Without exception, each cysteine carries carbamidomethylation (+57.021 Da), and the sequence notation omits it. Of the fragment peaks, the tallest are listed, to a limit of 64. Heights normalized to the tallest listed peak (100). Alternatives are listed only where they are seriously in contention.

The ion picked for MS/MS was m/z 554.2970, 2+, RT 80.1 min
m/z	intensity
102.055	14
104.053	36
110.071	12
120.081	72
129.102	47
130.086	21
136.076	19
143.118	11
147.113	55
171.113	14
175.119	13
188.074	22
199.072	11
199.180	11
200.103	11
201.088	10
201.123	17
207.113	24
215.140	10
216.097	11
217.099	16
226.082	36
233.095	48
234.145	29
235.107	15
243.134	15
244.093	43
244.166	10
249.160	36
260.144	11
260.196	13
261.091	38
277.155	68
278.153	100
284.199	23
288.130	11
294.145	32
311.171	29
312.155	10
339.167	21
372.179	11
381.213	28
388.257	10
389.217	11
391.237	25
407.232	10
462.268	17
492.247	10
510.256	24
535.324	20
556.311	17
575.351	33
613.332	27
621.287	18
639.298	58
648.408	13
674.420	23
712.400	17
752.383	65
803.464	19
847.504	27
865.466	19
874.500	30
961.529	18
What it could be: {"MEAQLFQLK": "firm"}
Modifications: none | Chemical formula: C50H82N12O14S | Matched intensity: 27% | Bonds covered: 6 of 8 | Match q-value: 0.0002 | Protein: GRIP and coiled-coil domain-containing protein 2 (GCC2, Q8IWJ2) | Taxon: Homo sapiens | Neutral mass: 1106.579 Da | Order taken from the database: M1-E2, A3-Q4
Assigned peaks: 120.081 [Imm-F] | 147.113 [y1] | 233.095 [a2] | 129.102 [y1-H2O] | 261.091 [b2] | 104.053 [Imm-M] | 847.504 [y7] | 130.086 [y1-NH3] | 535.324 [y4] | 102.055 [Imm-E] | 648.408 [y5] | 260.196 [y2] | 389.217 [int. QLF] | 388.257 [y3]
Probable second peptide in the scan: FSAEVLSSLR [z=2] - 175.119 [y1] | 235.107 [b2] | 462.268 [y4] | 575.351 [y5] | 674.420 [y6] | 803.464 [y7] | 874.500 [y8] | 961.529 [y9]

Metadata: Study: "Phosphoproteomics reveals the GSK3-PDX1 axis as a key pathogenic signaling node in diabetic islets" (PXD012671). The study covers Homo sapiens and Mus musculus. Sample details: material: pancreatic islets. The protease used was trypsin. Fragment spectra were generated by HCD and measured on Q Exactive.